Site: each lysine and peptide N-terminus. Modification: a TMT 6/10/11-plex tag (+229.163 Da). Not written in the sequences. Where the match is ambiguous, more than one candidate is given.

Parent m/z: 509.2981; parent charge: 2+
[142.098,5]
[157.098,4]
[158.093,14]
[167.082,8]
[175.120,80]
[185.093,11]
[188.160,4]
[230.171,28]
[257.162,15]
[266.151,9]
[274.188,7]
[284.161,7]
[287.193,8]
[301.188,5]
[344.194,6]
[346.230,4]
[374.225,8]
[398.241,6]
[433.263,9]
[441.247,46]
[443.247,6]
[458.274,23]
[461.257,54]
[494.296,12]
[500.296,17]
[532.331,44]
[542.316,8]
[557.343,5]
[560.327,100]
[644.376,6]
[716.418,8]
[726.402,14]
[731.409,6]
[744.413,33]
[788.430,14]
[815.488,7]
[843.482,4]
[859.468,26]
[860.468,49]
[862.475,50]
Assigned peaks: b4 = 560.327, y1 = 175.120, b3 = 461.257, y4-NH3 = 441.247, a4 = 532.331, b6 = 744.413, whole tag = 230.171, y4 = 458.274, p-H2O^2 = 500.296, y2-NH3 = 257.162, y1-NH3 = 158.093, b6-H2O = 726.402, internal PS = 185.093, internal SVP-H2O = 266.151, a3 = 433.263, b4-H2O = 542.316, a6 = 716.418, b1 = 287.193, b2 = 374.225, internal PS-H2O = 167.082, y2 = 274.188, a7 = 815.488, internal SVP = 284.161, y7 = 731.409, y6 = 644.376, b3-H2O = 443.247, y3-NH3 = 344.194, y5 = 557.343, a2 = 346.230, internal PS-CO = 157.098, b7 = 843.482
Proposed peptides:
* GSSVPSVR [0.99]
Molecular formula: C40[13C]4H77N12[15N]O14
Monoisotopic mass: 1016.5817 Da
Protein: Stretchin-Mlck, isoform U (Strn-Mlck, A0A0B4KG35)

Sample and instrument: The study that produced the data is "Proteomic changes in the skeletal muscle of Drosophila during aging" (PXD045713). Origin (species): Drosophila melanogaster. Sample conditions: run type: fraction series; strain: w1118; material: thorax (skeletal muscle), male; mixed conditions: age 1 week and 8 weeks; fraction: 11. Digestion: trypsin. The instrument was Orbitrap Fusion, and the fragmentation method was HCD.